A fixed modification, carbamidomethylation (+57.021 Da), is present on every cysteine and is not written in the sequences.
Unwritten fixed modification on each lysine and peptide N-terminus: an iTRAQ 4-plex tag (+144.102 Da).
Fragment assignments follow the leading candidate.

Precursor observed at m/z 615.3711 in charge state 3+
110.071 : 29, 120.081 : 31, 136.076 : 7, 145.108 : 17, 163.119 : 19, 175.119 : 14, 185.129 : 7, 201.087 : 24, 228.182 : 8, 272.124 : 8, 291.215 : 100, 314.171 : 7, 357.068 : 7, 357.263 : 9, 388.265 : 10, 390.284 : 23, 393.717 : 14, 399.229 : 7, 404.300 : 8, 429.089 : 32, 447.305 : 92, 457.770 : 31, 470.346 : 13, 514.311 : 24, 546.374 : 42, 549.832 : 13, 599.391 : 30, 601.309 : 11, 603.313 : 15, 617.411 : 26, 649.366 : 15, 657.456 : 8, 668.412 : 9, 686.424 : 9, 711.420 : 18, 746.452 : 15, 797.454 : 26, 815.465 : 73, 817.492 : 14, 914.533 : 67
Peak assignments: 291.215 y1 +K | 390.284 y2 +V | 447.305 y3 +G | 546.374 y4 +V | 617.411 y5 +A | 746.452 y6 +E | 817.492 y7 +A | 357.263 b2 +VI | 470.346 b3 +L | 599.391 b4 +E | 686.424 b5 +S | 815.465 b6 +E | 914.533 b7 +V | 668.412 b5-H2O | 797.454 b6-H2O | 185.129 internal IA | 201.087 internal AE | 272.124 internal AEA | 314.171 internal IAE
First choice: VILESEVIAEAVGVK
Confidence: 0.99
Molecular formula: C78[13C]6H146N18[15N]2O25; Theoretical neutral mass: 1843.0910 Da; Precursor error: +0.3 ppm; Cleavages seen: 13 of 14; Protein: NF-kappa-B-repressing factor (NKRF, O15226); Protein positions: 482-496; Species: Homo sapiens; Residues whose order the peaks leave open: V1-I2

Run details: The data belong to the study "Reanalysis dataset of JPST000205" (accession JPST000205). The sample comes from Homo sapiens. Conditions of this sample: strain: HCT116; material: cells; health: colorectal cancer; itraq mix: metastatic clone (116, 117) vs non-metastatic parent clone (114, 115). Digestion protease: trypsin. The data come from LTQ Orbitrap Velos.